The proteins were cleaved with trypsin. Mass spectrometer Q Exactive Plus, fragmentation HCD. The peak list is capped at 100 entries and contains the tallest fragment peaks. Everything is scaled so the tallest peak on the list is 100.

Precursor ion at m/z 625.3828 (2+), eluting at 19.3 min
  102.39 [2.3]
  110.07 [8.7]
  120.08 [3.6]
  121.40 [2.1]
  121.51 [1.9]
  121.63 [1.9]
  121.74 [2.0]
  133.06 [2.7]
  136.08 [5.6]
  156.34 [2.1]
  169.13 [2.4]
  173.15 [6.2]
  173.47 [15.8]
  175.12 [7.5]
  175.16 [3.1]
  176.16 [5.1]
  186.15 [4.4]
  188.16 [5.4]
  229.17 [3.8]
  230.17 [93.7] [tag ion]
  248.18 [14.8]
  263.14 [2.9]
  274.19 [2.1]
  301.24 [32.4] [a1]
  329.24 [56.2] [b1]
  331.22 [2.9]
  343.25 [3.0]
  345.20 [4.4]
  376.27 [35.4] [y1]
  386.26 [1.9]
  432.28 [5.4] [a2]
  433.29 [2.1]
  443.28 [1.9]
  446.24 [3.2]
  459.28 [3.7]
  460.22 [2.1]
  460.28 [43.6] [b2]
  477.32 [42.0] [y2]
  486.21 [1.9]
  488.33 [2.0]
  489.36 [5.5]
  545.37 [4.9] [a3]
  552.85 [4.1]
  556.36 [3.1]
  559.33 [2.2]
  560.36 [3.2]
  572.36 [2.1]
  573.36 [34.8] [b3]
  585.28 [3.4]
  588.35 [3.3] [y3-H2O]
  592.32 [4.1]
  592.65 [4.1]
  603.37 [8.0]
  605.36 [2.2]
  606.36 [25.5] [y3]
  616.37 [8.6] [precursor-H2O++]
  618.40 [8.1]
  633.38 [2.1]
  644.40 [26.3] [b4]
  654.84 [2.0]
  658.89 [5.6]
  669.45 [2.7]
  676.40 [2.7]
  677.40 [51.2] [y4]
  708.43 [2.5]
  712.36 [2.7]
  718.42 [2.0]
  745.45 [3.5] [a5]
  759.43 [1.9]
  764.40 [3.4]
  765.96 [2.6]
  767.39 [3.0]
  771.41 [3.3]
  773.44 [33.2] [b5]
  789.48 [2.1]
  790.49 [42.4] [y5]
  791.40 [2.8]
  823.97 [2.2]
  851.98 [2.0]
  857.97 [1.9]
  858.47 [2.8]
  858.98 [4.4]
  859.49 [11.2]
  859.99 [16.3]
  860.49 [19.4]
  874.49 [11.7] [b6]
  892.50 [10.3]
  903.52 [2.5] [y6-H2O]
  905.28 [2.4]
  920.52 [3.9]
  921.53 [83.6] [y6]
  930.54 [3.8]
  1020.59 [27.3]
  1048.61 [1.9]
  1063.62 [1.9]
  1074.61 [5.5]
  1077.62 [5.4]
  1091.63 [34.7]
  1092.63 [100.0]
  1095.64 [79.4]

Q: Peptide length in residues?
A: Number of residues: 7.

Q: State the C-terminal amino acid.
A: K, lysine.

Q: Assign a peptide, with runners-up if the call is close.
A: [TMT6plex]-VMLAETK[TMT6plex]
Confidence in the match: almost certain, 99%

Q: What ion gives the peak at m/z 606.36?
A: m/z 606.36 is assigned as y3, that is, the last 3 residues (ETK), charge 1+.